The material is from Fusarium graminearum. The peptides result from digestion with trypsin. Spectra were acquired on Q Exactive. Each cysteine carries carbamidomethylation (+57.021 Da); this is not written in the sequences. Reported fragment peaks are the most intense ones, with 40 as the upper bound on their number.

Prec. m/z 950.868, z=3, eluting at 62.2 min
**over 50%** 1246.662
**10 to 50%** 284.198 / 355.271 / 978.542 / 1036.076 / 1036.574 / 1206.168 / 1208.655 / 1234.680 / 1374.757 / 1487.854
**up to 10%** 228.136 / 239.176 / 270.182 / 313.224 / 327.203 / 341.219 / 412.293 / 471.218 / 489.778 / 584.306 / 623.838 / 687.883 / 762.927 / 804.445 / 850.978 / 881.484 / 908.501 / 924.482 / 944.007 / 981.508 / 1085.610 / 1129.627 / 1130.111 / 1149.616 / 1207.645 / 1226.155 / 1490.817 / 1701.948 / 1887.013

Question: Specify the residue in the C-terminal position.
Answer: Arginine, i.e. R.

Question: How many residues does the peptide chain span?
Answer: 28 residues long.

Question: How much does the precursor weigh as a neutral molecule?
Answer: A neutral mass of 2849.582 Da follows from (m/z − 1.00728) × 3.

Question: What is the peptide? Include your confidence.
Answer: LGLVGPGSVLAADNVIKPGNPPYLAYVR, probability 0.99

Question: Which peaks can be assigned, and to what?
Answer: int. GLV at 270.18, b3 at 284.20, int. NVI at 327.20, y8^2+ at 489.78, y11^2+ at 623.84, y12^2+ at 687.88, y15^2+ at 850.98, y7 at 881.48, y16^2+ at 908.50, y17^2+ at 944.01, y8 at 978.54, y19^2+ at 1036.08, y19^2+ iso1 at 1036.57, y20^2+ at 1085.61, y10 at 1149.62, y23^2+ at 1206.17, y24-NH3^2+ at 1226.16, y24^2+ at 1234.68, y11 at 1246.66, y12 at 1374.76, y13 at 1487.85, y17 at 1887.01